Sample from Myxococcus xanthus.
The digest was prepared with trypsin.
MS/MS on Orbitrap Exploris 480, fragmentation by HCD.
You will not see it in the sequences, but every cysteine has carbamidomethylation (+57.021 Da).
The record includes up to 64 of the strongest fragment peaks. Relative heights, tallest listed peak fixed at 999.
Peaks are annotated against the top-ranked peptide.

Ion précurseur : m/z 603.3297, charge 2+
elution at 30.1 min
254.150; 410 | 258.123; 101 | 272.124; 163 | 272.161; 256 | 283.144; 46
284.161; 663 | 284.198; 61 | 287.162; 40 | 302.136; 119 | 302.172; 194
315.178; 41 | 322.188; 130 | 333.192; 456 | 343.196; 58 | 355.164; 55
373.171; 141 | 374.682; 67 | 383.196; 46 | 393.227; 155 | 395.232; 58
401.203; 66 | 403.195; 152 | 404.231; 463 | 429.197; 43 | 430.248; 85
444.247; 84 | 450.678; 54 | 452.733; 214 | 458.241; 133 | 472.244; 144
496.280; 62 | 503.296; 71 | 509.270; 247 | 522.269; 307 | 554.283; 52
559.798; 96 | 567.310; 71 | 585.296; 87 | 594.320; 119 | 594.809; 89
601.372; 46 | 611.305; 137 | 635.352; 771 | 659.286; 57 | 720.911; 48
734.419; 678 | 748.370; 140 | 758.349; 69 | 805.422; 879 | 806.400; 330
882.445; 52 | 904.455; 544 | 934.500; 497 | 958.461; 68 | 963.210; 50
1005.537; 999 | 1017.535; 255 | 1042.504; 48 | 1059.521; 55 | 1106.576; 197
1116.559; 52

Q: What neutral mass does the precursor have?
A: Using (m/z − 1.00728) × 2, the mass is 1204.645 Da.

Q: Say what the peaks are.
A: y2 +FR 322.188, y3 +A 393.227, y4 +E 522.269, y5 +I 635.352, y6 +V 734.419, y8 +EA 934.500, y9 +A 1005.537, y10 +T 1106.576, b3 +VTA 272.161, b4 +E 401.203, b5 +A 472.244, b3-H2O 254.150, b4-H2O 383.196, a5 444.247, parent-H2O^2 594.320, parent-NH3^2 594.809, internal AEA 272.124, internal AVI 284.198, internal TAE 302.136, internal TAEA 373.171

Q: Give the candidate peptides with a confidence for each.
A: {"VTAEAVIEAFR": "99%"}
Likely co-fragmented peptide: STLVGHDTFTK/2 at m/z 603.31, with b3 302.172, y3 395.232, y4 496.280, y5 611.305, y8 904.455, b9 958.461, y9 1017.535